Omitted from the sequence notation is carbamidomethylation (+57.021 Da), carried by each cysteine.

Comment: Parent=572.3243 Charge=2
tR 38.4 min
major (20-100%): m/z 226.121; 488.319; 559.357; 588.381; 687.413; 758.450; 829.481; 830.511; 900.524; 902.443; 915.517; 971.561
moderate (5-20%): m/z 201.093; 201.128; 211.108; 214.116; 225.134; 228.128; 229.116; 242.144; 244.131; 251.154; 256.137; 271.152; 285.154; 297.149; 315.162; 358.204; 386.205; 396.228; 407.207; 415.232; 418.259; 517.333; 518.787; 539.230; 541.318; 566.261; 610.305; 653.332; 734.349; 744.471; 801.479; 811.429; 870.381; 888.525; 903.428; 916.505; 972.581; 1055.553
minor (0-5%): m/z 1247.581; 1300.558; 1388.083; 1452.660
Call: ATAAAAQASLLR
ID confidence: 99%
Modified residues: none
Chemical formula: C48H86N16O16
Calculated monoisotopic mass: 1142.6408 Da
Error: -5.9 ppm
Matched intensity: 52%
Cleavages seen: 7 of 11
Observed mass: 1142.634 Da
Order not shown by the fragments: A1-T2, S9-R12
Labelled peaks:
mz,ion
226.121,b3-18
244.131,b3
285.154,int AAAA
315.162,b4
386.205,b5
488.319,y4
559.357,y5
687.413,y6
758.450,y7
829.481,y8
900.524,y9
971.561,y10

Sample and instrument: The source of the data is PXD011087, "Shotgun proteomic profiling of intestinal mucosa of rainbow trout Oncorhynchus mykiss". The sample derives from Oncorhynchus mykiss. The sample: material: posterior intestinal mucosa; treatment: mock exposure (sterile tryptic soya broth); time: 3 days post exposure; extract: FASP tryptic digest. Proteins were proteolysed with trypsin. Which instrument? TripleTOF 5600.